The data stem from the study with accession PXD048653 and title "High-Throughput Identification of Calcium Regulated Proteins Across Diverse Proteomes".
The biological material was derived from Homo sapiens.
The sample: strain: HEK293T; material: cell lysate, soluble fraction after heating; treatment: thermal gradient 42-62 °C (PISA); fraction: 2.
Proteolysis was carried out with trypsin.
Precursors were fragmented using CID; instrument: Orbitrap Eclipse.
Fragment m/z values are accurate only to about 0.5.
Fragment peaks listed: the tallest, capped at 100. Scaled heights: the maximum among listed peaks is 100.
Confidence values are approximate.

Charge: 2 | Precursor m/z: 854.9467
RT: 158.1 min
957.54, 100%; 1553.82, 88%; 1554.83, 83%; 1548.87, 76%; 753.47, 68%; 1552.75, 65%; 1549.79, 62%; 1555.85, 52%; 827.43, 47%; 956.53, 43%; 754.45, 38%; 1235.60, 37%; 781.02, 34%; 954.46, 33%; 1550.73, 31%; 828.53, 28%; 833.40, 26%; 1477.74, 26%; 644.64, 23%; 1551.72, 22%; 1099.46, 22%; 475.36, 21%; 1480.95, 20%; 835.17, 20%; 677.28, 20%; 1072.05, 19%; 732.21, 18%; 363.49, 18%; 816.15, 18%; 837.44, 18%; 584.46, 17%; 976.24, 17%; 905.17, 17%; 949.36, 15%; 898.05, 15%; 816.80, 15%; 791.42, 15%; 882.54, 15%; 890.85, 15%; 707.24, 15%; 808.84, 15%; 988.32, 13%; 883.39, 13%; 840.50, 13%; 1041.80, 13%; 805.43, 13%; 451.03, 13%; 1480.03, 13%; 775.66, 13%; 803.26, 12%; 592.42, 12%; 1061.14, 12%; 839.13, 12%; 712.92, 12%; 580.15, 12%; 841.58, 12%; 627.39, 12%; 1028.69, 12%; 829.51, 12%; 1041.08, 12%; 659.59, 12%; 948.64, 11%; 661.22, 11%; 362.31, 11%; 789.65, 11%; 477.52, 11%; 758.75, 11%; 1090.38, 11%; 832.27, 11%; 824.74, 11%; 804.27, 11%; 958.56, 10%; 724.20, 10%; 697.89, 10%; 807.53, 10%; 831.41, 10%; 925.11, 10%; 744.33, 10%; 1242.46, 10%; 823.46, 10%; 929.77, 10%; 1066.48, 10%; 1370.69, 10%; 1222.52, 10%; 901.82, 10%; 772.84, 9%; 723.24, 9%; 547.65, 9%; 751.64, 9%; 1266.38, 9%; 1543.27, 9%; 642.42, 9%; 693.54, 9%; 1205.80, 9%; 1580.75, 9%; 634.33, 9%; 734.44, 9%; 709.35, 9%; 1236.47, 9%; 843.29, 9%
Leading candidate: (tmtpro)-GIYDEAISSFFR
Confidence: 0.90
PTMs: a TMTpro tag on the N-terminus
Chemical formula: C73[13C]7H118N16[15N]2O23
Precursor error: -0.3 ppm
Share of listed intensity explained: 14%
Backbone bonds with an ion: 5 of 11
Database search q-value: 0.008
Taxon: Homo sapiens
Measured neutral mass: 1707.879 Da
Stretches of unproven order: Y3-D4, A6-I7, S8-R12
Ions assigned: 753.47 b4, 827.43 y7, 956.53 y8, 754.45 b4 iso1, 828.53 y7 iso1, 475.36 b2, 882.54 b5, 362.31 b1, 1066.48 b7